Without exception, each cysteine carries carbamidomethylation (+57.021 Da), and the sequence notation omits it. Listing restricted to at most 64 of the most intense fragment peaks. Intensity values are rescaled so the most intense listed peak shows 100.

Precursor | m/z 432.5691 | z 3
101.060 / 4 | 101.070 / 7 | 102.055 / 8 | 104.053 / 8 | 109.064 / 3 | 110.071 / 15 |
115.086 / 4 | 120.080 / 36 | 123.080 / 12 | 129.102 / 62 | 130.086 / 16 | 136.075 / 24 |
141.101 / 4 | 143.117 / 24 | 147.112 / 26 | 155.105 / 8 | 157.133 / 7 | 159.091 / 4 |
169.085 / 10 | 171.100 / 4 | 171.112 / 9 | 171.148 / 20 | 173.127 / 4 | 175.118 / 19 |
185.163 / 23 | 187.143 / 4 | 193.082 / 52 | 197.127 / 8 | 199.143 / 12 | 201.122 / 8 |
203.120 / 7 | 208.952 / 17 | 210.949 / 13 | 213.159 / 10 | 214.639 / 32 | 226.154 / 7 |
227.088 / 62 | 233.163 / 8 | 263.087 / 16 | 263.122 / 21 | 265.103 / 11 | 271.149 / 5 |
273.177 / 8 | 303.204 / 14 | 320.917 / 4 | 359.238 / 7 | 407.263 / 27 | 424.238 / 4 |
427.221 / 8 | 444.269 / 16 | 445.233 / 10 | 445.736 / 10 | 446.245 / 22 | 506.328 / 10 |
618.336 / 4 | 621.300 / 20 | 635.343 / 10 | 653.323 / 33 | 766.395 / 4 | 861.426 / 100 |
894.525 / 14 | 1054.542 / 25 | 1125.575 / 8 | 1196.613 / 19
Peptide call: VAAPKHWMLDK
Est. probability: 90%
Mods: none
Molecular formula: C60H94N16O14S
Mass error: -0.1 ppm
Matched intensity: 21%
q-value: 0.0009
Precursor neutral mass: 1294.685 Da
Stretches of unproven order: P4-D10
What each peak is: 104.053 (M immonium), 110.071 (H immonium), 129.102 (y_1-H2O+), 130.086 (y_1-NH3+), 143.117 (a_2+), 147.112 (y_1+), 159.091 (W immonium), 171.112 (b_2+), 1054.542 (y_8+), 1125.575 (y_9+), 1196.613 (y_10+)

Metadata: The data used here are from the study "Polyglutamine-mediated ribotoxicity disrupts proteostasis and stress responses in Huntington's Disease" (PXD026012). Species listed for the study: Homo sapiens and Mus musculus. Sample conditions: method: HCD, Orbitrap MS/MS peak list (MaxQuant). The peptides result from digestion with trypsin. Fragment peaks have been charge-reduced to 1+ wherever their charge could be determined.